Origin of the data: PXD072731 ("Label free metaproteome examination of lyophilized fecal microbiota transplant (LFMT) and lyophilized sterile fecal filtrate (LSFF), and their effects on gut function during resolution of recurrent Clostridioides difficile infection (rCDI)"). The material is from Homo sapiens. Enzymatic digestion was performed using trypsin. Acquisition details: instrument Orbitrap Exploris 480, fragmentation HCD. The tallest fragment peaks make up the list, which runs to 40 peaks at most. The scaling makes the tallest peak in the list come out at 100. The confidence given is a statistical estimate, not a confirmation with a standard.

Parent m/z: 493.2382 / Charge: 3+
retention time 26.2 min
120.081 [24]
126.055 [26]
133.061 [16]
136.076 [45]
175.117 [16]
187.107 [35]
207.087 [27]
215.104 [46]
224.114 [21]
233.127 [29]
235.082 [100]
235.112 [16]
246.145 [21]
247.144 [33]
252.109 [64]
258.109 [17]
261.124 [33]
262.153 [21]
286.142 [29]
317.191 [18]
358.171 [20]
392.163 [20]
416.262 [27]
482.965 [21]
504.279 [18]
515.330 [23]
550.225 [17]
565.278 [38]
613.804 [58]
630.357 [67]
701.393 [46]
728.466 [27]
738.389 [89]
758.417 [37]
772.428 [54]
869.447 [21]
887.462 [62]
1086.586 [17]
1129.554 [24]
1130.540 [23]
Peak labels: y1 +R = 175.12, y2 +S = 262.15, y4 +LE = 504.28, y6 +PH = 738.39, y9 +PYM = 1129.55, y9^2 = 565.28, y10^2 +P = 613.80, b2 +NH = 252.11, b2-17 = 235.08, a2 = 224.11, PYM internal = 392.16, Y immonium = 136.08
Proposed sequence: NHPPYMPHLESR (confidence 0.99)
PTMs: none; Precursor mass error: -0.3 ppm; Intensity explained: 38%; Precursor neutral mass: 1476.693 Da